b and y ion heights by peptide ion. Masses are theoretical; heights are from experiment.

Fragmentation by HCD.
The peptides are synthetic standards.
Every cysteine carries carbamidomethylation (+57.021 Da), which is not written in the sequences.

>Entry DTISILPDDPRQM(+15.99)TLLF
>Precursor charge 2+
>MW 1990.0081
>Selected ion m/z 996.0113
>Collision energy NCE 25
ProductMz	Rel. Int.	Ion
1574.825	2	y13
1461.741	16	y12
1348.657	100	y11
1136.577	5	y9
1021.550	54	y8
913.472	7	b16 2+
887.974	2	y15 2+
856.930	12	b15 2+
831.432	4	y14 2+
800.388	6	b14 2+
787.916	2	y13 2+
749.864	1	b13 2+
731.374	25	y12 2+
674.832	24	y11 2+
643.366	36	b6
640.337	1	y5
530.282	39	b5
493.302	1	y4
417.198	22	b4
330.166	11	b3
279.170	7	y2
217.082	5	b2
166.086	2	y1

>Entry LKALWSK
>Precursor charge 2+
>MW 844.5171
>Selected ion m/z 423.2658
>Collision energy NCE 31
ProductMz	Rel. Int.	Ion
732.440	28	y6
604.345	100	y5
533.308	15	y4
420.224	34	y3
366.724	26	y6 2+
313.223	5	b3
242.186	9	b2
234.145	30	y2
147.113	10	y1

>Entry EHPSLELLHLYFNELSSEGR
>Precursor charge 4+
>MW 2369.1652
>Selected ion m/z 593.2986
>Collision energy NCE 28
ProductMz	Rel. Int.	Ion
919.488	2	b8
918.470	1	b15 2+
861.928	27	b14 2+
839.433	1	y14 2+
806.404	1	b7
797.407	16	b13 2+
777.374	2	y7
740.385	10	b12 2+
693.320	2	b6
666.851	13	b11 2+
648.331	14	y6
585.319	7	b10 2+
535.247	100	y5
528.777	4	b9 2+
448.215	22	y4
361.183	7	y3
324.669	2	y6 2+
268.127	3	y5 2+
267.109	27	b2
232.140	9	y2
224.611	1	y4 2+

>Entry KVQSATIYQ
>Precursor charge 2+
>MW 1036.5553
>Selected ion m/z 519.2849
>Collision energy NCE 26
ProductMz	Rel. Int.	Ion
891.493	67	b8
728.430	83	b7
682.341	5	y6
615.346	11	b6
514.298	15	b5
446.250	3	b8 2+
423.224	3	y3
356.229	7	b3
310.140	89	y2
147.076	100	y1

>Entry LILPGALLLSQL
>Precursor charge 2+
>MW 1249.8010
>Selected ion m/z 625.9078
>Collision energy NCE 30
ProductMz	Rel. Int.	Ion
1024.640	2	y10
911.556	19	y9
904.623	4	b9
791.539	21	b8
686.445	1	y6
678.455	34	b7
573.361	4	y5
565.371	48	b6
460.277	4	y4
347.193	18	y3
340.259	17	b3
260.160	15	y2
227.175	100	b2
132.102	12	y1

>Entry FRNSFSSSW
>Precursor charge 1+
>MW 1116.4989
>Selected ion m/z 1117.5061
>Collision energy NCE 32
ProductMz	Rel. Int.	Ion
970.438	32	y8
913.416	82	b8
826.384	60	b7
739.352	52	b6
505.252	38	b4
466.193	30	y4
418.220	46	b3
304.177	100	b2
292.129	30	y2